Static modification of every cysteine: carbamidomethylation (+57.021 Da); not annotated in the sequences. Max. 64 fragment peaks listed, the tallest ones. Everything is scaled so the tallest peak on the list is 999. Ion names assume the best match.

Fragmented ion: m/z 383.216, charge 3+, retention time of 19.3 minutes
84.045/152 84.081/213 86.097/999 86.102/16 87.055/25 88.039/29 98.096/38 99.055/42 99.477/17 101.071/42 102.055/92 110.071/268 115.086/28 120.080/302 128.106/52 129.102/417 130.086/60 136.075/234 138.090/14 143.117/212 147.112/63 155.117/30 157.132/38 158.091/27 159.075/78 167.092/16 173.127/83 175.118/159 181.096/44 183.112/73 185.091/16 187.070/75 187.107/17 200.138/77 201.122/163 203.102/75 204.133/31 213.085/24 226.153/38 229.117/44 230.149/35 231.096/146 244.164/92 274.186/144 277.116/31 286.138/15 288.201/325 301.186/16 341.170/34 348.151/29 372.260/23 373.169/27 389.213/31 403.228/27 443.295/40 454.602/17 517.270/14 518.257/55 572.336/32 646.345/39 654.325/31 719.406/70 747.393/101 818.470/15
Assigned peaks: 147.112 is y1 +K, 244.164 is y2 +P, 372.260 is y3 +K, 443.295 is y4 +A, 572.336 is y5 +E, 719.406 is y6 +F, 818.470 is y7 +V, 201.122 is b2 +VT, 129.102 is y1-18, 130.086 is y1-17, 226.153 is y2-18, 183.112 is b2-18, 173.127 is a2, 84.045 is imm E-18, 84.081 is imm K-17, 102.055 is imm E, 120.080 is imm F
Top hit: VTEVFEAKPK 99%
Modifications: none
Elemental formula: C53H86N12O16
Bonds covered: 8 of 9
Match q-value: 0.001
Organism: Phaeodactylum tricornutum
Measured neutral mass: 1146.626 Da
Order taken from the database: V1-T2

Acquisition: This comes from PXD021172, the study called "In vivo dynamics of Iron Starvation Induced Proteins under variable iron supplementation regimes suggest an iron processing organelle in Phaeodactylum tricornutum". The specimen is from Phaeodactylum tricornutum. Proteolytic enzyme: trypsin. Acquired on Q Exactive Plus.